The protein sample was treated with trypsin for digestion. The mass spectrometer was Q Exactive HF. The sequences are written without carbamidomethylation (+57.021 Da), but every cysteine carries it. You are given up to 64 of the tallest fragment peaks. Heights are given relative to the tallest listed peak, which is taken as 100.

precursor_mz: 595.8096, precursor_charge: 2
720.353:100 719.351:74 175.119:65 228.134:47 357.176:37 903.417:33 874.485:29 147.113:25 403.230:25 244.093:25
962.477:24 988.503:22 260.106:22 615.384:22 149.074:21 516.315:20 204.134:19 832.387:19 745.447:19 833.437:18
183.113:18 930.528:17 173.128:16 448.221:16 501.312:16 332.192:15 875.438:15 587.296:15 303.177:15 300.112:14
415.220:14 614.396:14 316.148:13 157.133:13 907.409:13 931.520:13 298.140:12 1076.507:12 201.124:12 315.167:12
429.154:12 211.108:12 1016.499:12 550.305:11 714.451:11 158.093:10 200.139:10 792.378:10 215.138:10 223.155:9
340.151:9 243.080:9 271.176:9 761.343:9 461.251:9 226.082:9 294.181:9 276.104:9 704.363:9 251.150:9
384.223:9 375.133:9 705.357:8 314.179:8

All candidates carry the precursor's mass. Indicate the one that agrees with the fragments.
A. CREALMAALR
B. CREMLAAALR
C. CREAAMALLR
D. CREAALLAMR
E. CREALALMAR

B. Match counts for b and y ions: 7 for A, 9 for B, 5 for C, 4 for D and 4 for E.

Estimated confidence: high
Explained peaks:
175.119 → y1+
501.312 → y5+
614.396 → y6+
745.447 → y7+
874.485 → y8+
761.343 → b6+
832.387 → b7+
903.417 → b8+
1016.499 → b9+
158.093 → y1-NH3+
271.176 → y2-NH3+
300.112 → b2-NH3+
429.154 → b3-NH3+
988.503 → a9+
587.296 → precursor-NH3++